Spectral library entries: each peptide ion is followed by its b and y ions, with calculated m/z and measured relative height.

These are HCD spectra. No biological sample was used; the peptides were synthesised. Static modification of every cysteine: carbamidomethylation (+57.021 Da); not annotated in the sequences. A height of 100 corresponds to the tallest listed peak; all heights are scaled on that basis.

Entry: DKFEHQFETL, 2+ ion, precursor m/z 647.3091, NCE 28
132.1019[25.0] "y1"
233.1496[100.0] "y2"
244.1292[20.0] "b2"
362.1922[5.0] "y3"
391.1976[10.0] "b3"
393.1825[14.0] "b6 2+"
466.7167[16.0] "b7 2+"
509.2606[3.0] "y4"
520.2402[11.0] "b4"
531.2380[52.0] "b8 2+"
581.7618[57.0] "b9 2+"
589.7957[5.0] "y9 2+"
637.3192[5.0] "y5"
657.2991[26.0] "b5"
774.3781[13.0] "y6"
785.3577[25.0] "b6"
903.4207[4.0] "y7"
932.4261[17.0] "b7"
1050.4891[11.0] "y8"
1061.4686[37.0] "b8"
1162.5164[6.0] "b9"

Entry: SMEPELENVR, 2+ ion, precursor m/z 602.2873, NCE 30
175.1190[4.0] "y1"
219.0798[35.0] "b2"
274.1874[3.0] "y2"
348.1224[10.0] "b3"
388.2303[10.0] "y3"
428.7298[58.0] "y7 2+"
517.2729[15.0] "y4"
630.3569[19.0] "y5"
759.3995[12.0] "y6"
856.4523[100.0] "y7"
985.4949[19.0] "y8"

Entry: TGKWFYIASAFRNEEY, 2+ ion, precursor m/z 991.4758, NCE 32
159.0764[3.0] "b2"
182.0812[4.0] "y1"
287.1714[58.0] "b3"
473.2507[100.0] "b4"
620.3191[38.0] "b5"
783.3824[25.0] "b6"
836.4175[4.0] "b14 2+"
857.3788[15.0] "y6"
896.4665[13.0] "b7"
900.9388[3.0] "b15 2+"
912.4412[3.0] "y14 2+"
928.4159[16.0] "y7"
940.9520[1.0] "y15 2+"
967.5036[5.0] "b8"
1015.4479[43.0] "y8"
1054.5356[2.0] "b9"
1086.4851[82.0] "y9"
1125.5728[1.0] "b10"
1199.5691[66.0] "y10"
1362.6324[69.0] "y11"
1509.7009[49.0] "y12"
1695.7802[20.0] "y13"

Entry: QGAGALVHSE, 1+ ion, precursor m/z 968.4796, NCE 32
186.0873[3.1] "b2"
235.0925[5.2] "y2"
257.1244[15.6] "b3"
314.1459[3.1] "b4"
372.1514[100.0] "y3"
385.1830[9.4] "b5"
471.2198[18.8] "y4"
498.2671[11.5] "b6"
584.3038[10.4] "y5"
597.3355[8.3] "b7"
655.3409[3.1] "y6"
734.3944[10.4] "b8"
821.4265[3.1] "b9"

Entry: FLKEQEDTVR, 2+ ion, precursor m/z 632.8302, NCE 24
175.1190[6.0] "y1"
261.1598[10.0] "b2"
375.2350[13.0] "y3"
389.2547[7.0] "b3"
490.2620[7.0] "y4"
502.7540[100.0] "y8 2+"
518.2973[11.0] "b4"
559.2960[19.0] "y9 2+"
619.3046[9.0] "y5"
646.3559[4.0] "b5"
747.3632[23.0] "y6"
775.3985[4.0] "b6"
876.4058[48.0] "y7"
890.4254[7.0] "b7"
991.4731[1.0] "b8"
1004.5007[26.0] "y8"
1090.5415[2.0] "b9"

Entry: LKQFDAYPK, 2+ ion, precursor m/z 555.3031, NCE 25
242.1863[40.0] "b2"
244.1656[35.0] "y2"
370.2449[15.0] "b3"
478.2660[20.0] "y4"
498.7611[45.0] "y8 2+"
593.2930[5.0] "y5"
632.3402[10.0] "b5"
740.3614[30.0] "y6"
866.4407[15.0] "b7"
868.4199[100.0] "y7"

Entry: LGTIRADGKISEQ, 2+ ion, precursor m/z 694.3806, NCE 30
147.0764[100.0] "y1"
171.1128[7.0] "b2"
272.1605[5.0] "b3"
276.1190[17.0] "y2"
363.1510[34.0] "y3"
456.7667[13.0] "b9 2+"
476.2351[12.0] "y4"
513.3087[19.0] "b10 2+"
541.3456[8.0] "b5"
556.8248[20.0] "b11 2+"
558.8040[5.0] "y10 2+"
604.3301[3.0] "y5"
609.3279[6.0] "y11 2+"
621.3461[69.0] "b12 2+"
637.8386[11.0] "y12 2+"
661.3515[17.0] "y6"
727.4097[42.0] "b7"
776.3785[3.0] "y7"
784.4312[15.0] "b8"
847.4156[4.0] "y8"
912.5261[56.0] "b9"
1025.6102[53.0] "b10"
1112.6422[15.0] "b11"
1241.6848[15.0] "b12"

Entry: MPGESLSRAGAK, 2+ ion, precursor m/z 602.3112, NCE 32
147.1128[4.0] "y1"
218.1499[1.0] "y2"
229.1005[4.0] "b2"
275.1714[1.0] "y3"
286.1220[4.0] "b3"
346.2085[2.0] "y4"
395.2325[1.0] "y8 2+"
415.1646[5.0] "b4"
459.7538[2.0] "y9 2+"
488.2645[8.0] "y10 2+"
502.3096[2.0] "y5"
529.2584[2.0] "b11 2+"
536.7909[100.0] "y11 2+"
589.3416[8.0] "y6"
702.4257[6.0] "y7"
789.4577[17.0] "y8"
918.5003[5.0] "y9"
975.5218[24.0] "y10"
1057.5095[2.0] "b11"
1072.5746[12.0] "y11"

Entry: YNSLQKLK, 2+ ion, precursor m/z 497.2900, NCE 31
147.1128[58.0] "y1"
260.1969[20.0] "y2"
278.1135[51.0] "b2"
358.7369[4.0] "y6 2+"
365.1456[13.0] "b3"
388.2918[21.0] "y3"
415.7584[25.0] "y7 2+"
516.3504[26.0] "y4"
629.4344[19.0] "y5"
716.4665[100.0] "y6"
734.3832[4.0] "b6"
830.5094[52.0] "y7"
847.4672[7.0] "b7"

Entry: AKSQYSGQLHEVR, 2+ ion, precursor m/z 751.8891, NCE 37
175.1190[21.0] "y1"
200.1394[31.0] "b2"
274.1874[37.0] "y2"
287.1714[14.0] "b3"
403.2299[15.0] "y3"
540.2889[27.0] "y4"
653.3729[16.0] "y5"
716.3706[7.0] "y12 2+"
838.4530[41.0] "y7"
925.4850[100.0] "y8"
1088.5483[72.0] "y9"
1216.6069[24.0] "y10"
1303.6389[60.0] "y11"

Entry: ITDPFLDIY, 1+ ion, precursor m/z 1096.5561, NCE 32
295.1652[17.0] "y2"
330.1660[37.0] "b3"
427.2187[35.0] "b4"
574.2871[100.0] "b5"
687.3712[67.0] "b6"
767.3974[47.0] "y6"
802.3981[86.0] "b7"
915.4822[21.0] "b8"

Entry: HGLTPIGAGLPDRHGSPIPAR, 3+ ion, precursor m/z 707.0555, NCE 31
175.1190[15.0] "y1"
195.0876[44.0] "b2"
308.1717[20.0] "b3"
343.2088[5.0] "y3"
409.2194[18.0] "b4"
495.7832[16.0] "y9 2+"
506.2722[1.0] "b5"
553.3456[2.0] "y5"
601.8231[6.0] "y11 2+"
619.3562[3.0] "b6"
643.3542[3.0] "b13 2+"
686.8759[7.0] "y13 2+"
697.3992[5.0] "y7"
722.3944[4.0] "y14 2+"
750.9052[16.0] "y15 2+"
804.4363[3.0] "b9"
807.4471[5.0] "y16 2+"
832.4368[1.0] "b17 2+"
834.4581[8.0] "y8"
855.9736[100.0] "y17 2+"
888.9788[3.0] "b18 2+"
906.4974[39.0] "y18 2+"
963.0394[31.0] "y19 2+"
973.0237[1.0] "b20 2+"
990.5591[3.0] "y9"
991.5502[57.0] "y20 2+"
1129.6000[1.0] "b12"